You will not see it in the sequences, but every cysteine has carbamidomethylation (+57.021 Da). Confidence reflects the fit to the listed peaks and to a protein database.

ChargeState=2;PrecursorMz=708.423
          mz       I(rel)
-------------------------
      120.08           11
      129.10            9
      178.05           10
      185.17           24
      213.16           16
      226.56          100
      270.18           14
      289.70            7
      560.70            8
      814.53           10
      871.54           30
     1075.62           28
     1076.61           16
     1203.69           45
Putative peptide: IVGAGFGGSVIVLAR (confidence 90%)
Calculated mass: 1414.8296 Da; Bonds covered: 4 of 14; Residues whose order the peaks leave open: I1-V2, G5-F6, G7-R15
Matched peaks: 1203.69 y13; 871.54 y9; 1075.62 y11; 185.17 a2; 213.16 b2; 270.18 b3; 120.08 imm F

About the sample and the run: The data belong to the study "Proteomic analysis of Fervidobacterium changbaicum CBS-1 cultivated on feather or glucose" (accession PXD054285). Sample species: Fervidobacterium changbaicum. Conditions of this sample: strain: CBS-1; genome: CP026721. Proteins were digested with trypsin. What were the spectra measured on? Orbitrap Exploris 480.